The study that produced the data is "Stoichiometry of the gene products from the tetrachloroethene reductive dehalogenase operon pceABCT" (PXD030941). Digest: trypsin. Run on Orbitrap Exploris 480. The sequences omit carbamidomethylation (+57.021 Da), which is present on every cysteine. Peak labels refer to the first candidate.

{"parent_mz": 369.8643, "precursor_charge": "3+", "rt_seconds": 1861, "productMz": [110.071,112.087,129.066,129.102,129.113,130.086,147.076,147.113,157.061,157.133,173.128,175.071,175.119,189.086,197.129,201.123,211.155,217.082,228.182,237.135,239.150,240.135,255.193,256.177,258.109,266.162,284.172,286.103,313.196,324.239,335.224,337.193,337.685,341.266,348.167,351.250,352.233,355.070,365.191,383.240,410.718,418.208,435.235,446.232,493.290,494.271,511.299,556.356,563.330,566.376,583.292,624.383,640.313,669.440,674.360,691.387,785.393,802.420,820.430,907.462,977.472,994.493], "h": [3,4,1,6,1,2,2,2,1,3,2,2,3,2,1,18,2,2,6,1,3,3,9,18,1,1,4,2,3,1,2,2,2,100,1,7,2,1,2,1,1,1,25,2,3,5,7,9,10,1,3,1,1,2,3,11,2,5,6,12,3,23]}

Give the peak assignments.
175.119 → y1 +R
435.235 → y3 +PY
563.330 → y4 +K
691.387 → y5 +Q
820.430 → y6 +E
410.718 → y6^2
907.462 → y7 +S
994.493 → y8 +S
201.123 → b2 +IS
418.208 → y3-17
674.360 → y5-17
337.685 → y5-17^2
802.420 → y6-18
977.472 → y8-17
173.128 → a2
112.087 → R-17 immonium
129.113 → R immonium

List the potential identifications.
ISSEQKPYR 99%

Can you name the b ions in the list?
b2.